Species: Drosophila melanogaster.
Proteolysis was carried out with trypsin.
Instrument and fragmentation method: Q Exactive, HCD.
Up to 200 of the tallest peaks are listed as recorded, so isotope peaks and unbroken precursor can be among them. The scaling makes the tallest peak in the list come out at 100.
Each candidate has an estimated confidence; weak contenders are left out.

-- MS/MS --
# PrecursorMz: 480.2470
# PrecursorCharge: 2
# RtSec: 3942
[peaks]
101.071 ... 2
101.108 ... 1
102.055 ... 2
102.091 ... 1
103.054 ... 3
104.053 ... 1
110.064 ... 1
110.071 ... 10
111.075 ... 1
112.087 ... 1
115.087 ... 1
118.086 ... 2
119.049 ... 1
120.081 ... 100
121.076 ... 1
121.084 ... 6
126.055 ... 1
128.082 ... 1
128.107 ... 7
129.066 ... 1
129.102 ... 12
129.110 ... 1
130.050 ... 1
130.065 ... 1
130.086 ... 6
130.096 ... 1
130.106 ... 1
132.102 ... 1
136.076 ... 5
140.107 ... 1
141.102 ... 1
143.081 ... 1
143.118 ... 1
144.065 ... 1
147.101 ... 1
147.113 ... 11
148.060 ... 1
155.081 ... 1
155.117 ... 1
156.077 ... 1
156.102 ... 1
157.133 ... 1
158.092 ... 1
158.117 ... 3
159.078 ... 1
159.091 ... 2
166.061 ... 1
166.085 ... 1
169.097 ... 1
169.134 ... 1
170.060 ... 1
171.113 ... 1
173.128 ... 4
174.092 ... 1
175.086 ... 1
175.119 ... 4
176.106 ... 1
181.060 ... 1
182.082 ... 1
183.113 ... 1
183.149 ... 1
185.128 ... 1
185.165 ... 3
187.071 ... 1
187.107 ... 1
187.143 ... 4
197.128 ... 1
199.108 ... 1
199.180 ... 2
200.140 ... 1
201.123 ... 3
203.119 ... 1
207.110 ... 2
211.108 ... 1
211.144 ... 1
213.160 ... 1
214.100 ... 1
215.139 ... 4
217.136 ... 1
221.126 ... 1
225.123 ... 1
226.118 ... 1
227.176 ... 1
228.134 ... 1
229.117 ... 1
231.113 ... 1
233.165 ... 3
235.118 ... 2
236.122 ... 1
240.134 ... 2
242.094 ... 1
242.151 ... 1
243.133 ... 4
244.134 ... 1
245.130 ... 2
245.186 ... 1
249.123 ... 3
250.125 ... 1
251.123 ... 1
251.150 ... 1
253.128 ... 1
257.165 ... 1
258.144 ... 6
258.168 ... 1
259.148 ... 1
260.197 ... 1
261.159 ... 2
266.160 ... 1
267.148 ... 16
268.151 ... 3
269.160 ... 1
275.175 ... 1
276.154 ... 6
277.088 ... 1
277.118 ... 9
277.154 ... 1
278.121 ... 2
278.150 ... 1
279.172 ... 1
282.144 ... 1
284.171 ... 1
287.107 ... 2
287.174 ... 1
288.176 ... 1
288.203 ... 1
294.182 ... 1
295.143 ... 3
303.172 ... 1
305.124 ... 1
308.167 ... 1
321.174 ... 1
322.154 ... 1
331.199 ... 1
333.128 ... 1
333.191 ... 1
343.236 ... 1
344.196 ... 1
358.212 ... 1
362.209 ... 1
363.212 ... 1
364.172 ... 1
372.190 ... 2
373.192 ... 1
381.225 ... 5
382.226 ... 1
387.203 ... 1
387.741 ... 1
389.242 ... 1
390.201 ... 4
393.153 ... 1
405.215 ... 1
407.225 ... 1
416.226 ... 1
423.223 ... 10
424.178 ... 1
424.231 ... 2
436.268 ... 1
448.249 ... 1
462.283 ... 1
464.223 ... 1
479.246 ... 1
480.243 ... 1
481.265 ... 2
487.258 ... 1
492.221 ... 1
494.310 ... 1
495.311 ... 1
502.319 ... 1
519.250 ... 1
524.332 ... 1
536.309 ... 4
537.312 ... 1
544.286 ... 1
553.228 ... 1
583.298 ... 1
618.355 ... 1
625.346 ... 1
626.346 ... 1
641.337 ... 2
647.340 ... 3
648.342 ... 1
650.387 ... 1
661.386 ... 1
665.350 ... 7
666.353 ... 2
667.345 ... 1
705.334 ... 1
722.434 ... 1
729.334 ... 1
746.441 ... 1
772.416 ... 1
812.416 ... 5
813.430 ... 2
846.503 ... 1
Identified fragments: y1 (147.113); y2 (276.154); y3 (423.223); y4 (536.309); y5 (665.350); y6 (812.416); b2 (295.143); y1-H2O (129.102); y1-NH3 (130.086); y2-H2O (258.144); y3-H2O (405.215); y5-H2O (647.340); a2 (267.148); precursor++ (480.243); int EI-CO (215.139); int EI-H2O (225.123); int IF-CO (233.165); int EI (243.133); int FE-CO (249.123); int IF (261.159); int FE (277.118); int FEI-H2O (372.190); int FEI (390.201); imm K (101.108); imm E (102.055); imm F (120.081); imm F 13C (121.084); int EI 13C (244.134); int FE-CO 13C (250.125); y2-H2O 13C (259.148); a2 13C (268.151); int FE 13C (278.121); int FEI-H2O 13C (373.192); y4 13C (537.312); y5-H2O 13C (648.342); y5 13C (666.353)
Match: FFEIFEK
Estimated confidence: 99%
Modified residues: none
Elemental formula: C49H66N8O12
Theoretical neutral mass: 958.4800 Da
Mass error: -0.6 ppm
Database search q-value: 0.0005